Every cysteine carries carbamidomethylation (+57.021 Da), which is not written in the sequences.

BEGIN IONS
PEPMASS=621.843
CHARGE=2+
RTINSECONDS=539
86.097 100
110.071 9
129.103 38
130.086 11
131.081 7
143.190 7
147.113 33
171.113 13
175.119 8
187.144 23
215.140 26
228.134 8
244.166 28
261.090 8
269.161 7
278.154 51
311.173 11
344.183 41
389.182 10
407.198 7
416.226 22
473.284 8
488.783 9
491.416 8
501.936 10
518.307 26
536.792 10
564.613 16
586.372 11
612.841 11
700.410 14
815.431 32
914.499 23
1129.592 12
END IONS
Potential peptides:
* IGGTVDNSVRPK (prob. 0.99)
Molecular formula: C52H91N17O18
Theoretical neutral mass: 1241.6728 Da
Explained intensity: 54%
Backbone bonds with an ion: 9 of 11
From protein: Anoctamin-6 (Ano6, Q6P9J9)
Protein positions: 898-909
Order not shown by the fragments: S8-R10
Peaks accounted for:
147.113: y1
244.166: y2
586.372: y5
700.410: y6
815.431: y7
914.499: y8
536.792: y10^2
1129.592: y11
171.113: b2
228.134: b3
129.103: y1-18
130.086: y1-17
311.173: b4-18
612.841: parent-18^2
86.097: imm L/I

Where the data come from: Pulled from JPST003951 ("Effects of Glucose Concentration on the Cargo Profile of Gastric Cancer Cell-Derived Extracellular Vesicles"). In terms of species, the sample is from Mus musculus. EVs isolated from conditioned media of GAN-KP cells; proteins analysed by LC-MS/MS on a Q Exactive and searched against SwissProt Mus musculus. Sample details: strain: GAN-KP gastric cancer cells; material: extracellular vesicles from conditioned medium. Proteins were cut into peptides with trypsin. Instrument: Q Exactive.